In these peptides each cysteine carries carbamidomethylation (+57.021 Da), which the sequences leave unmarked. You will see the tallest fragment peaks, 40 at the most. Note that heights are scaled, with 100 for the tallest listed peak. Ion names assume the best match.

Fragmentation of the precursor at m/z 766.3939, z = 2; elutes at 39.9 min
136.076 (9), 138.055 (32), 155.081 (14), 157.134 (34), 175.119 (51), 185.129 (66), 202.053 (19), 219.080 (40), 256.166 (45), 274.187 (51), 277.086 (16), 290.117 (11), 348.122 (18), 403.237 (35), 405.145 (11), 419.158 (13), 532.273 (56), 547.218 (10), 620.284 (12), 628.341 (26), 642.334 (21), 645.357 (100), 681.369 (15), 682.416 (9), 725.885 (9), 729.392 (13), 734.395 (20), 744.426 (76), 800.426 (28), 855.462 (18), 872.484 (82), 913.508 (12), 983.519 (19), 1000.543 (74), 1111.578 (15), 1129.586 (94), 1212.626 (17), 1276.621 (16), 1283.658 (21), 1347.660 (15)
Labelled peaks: 175.119 (y1 +R) | 274.187 (y2 +V) | 532.273 (y4 +EE) | 645.357 (y5 +L) | 744.426 (y6 +V) | 872.484 (y7 +Q) | 1000.543 (y8 +Q) | 1129.586 (y9 +E) | 1276.621 (y10 +M[Oxidation]) | 1347.660 (y11 +A) | 185.129 (b2 +IA) | 256.166 (b3 +A) | 855.462 (y7-17) | 983.519 (y8-17) | 1111.578 (y9-18) | 1212.626 (y10-64) | 1283.658 (y11-64) | 157.134 (a2) | 734.395 (parent-64^2) | 219.080 (int AM[Oxidation]) | 277.086 (int M[Oxidation]E) | 290.117 (int AAM[Oxidation]) | 348.122 (int AM[Oxidation]E) | 405.145 (int M[Oxidation]EQ) | 419.158 (int AAM[Oxidation]E)
Candidates, best first:
  IAAM[Oxidation]EQQVLEEVR: 0.99
Modified residues: oxidation on M4; Calculated monoisotopic mass: 1530.7712 Da; Error: +1.3 ppm; Intensity explained: 79%; Protein: Putative 4-hydroxy-4-methyl-2-oxoglutarate aldolase (FRAAL4659, Q0RGT5); Species: Frankia alni; Neutral mass: 1530.773 Da
Likely interfering peptide: LRAEIVCGGANNQLATPEIGGR, 3+, precursor 766.07. Ions: 628.341 (y6) | 729.392 (y7) | 800.426 (y8) | 913.508 (y9)

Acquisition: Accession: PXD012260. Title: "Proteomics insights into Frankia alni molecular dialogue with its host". Sample: Frankia alni ACN14a. The sample: strain: ACN14a. The sample was digested using trypsin. Instrument | Q Exactive.